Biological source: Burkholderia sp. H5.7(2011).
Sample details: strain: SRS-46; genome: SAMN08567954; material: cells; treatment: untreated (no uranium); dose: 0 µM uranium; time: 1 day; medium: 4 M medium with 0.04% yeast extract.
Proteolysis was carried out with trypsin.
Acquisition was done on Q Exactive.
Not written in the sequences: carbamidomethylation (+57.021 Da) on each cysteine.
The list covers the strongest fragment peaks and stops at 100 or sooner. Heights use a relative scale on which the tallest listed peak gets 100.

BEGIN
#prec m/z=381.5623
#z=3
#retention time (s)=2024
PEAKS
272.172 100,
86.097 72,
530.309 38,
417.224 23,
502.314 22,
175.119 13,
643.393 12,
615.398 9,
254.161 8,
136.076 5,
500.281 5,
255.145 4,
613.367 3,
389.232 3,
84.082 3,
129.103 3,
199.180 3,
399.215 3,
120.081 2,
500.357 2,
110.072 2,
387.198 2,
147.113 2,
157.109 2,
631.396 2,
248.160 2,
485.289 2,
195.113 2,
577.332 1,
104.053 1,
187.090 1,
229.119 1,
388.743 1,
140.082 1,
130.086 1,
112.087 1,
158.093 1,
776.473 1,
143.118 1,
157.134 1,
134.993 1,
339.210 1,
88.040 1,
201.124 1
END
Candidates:
1) RPYLIIDPR | very high
Molecular formula: C53H87N15O13
Precursor error: +3.8 ppm
Cleavages seen: 7 of 8
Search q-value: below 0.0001
Order taken from the database: R1-P2
Labelled peaks: 86.097 = imm(L/I), 88.040 = imm(D), 112.087 = imm(R-NH3), 136.076 = imm(Y), 157.109 = y1-H2O, 158.093 = y1-NH3, 175.119 = y1, 201.124 = int ID-CO, 229.119 = int ID, 254.161 = b2, 255.145 = y2-NH3, 272.172 = y2, 387.198 = y3, 389.232 = a3, 399.215 = b3-H2O, 417.224 = b3, 500.281 = y4, 502.314 = a4, 530.309 = b4, 613.367 = y5, 615.398 = a5, 643.393 = b5